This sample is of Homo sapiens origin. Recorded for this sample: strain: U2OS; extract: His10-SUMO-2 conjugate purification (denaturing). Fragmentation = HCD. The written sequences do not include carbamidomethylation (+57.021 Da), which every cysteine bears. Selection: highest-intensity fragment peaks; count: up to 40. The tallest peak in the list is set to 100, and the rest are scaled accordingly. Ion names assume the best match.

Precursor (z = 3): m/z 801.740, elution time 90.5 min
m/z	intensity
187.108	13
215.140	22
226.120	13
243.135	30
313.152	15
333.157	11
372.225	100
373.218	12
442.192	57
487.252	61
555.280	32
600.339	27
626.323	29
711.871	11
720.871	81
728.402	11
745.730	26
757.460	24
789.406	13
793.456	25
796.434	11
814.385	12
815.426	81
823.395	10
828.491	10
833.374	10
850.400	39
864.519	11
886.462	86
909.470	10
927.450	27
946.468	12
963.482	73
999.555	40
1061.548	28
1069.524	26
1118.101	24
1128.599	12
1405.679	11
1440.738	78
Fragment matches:
215.140,a2
226.120,internal PQ
243.135,b2
313.152,internal PSQ
333.157,internal GFQ
372.225,y3
442.192,internal PSQE
487.252,y4
555.280,internal PSQEL
600.339,y5
711.871,y13-H2O++
720.871,y13++
728.402,y6
815.426,y7
833.374,b8-NH3
850.400,b8
886.462,y8
946.468,b9-NH3
963.482,b9
999.555,y9
1128.599,y10
1440.738,y13
Assignment: LESSTGFQIPSQELASQIDPQK
Chance of being right: 0.99
Modified residues: none | Theoretical neutral mass: 2402.1965 Da | Share of listed intensity explained: 74% | Cleavages seen: 11 of 21 | Protein match: Zinc finger protein 281 (ZNF281, Q9Y2X9) | Residues: 797-818 | Observed mass: 2402.198 Da